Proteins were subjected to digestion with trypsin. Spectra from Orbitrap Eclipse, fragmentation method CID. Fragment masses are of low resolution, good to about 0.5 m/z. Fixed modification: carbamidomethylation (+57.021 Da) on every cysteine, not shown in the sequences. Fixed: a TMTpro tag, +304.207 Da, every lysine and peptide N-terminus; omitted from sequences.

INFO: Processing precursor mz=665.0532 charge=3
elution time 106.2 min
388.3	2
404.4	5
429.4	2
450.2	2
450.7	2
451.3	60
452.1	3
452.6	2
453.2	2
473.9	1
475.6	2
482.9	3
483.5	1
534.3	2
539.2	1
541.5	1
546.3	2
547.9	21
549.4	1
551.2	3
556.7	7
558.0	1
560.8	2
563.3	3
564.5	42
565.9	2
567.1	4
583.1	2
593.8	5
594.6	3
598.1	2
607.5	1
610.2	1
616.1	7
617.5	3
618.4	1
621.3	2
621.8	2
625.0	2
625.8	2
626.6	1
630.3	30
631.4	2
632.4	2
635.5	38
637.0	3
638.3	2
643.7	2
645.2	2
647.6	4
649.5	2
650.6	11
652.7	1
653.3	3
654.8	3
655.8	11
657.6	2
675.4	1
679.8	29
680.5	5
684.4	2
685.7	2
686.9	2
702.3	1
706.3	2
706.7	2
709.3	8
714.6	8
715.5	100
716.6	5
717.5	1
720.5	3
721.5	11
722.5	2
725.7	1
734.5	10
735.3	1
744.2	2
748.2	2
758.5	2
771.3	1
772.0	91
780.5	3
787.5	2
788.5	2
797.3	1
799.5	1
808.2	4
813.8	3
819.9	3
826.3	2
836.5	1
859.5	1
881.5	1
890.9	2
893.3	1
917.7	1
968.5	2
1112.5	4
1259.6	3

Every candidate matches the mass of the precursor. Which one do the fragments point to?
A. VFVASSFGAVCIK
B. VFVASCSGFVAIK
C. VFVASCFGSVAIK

B

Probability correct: 0.99
Peak assignments: 404.4 = b1 | 451.3 = y1 | 547.9 = b8-H2O^2 | 564.5 = y2 | 617.5 = y3-H2O | 630.3 = b9^2 | 635.5 = y3 | 637.0 = y9^2 | 650.6 = b3 | 679.8 = b10^2 | 715.5 = b11^2 | 721.5 = b4 | 722.5 = b4+i | 734.5 = y4 | 772.0 = b12^2 | 968.5 = b6 | 1112.5 = b8 | 1259.6 = b9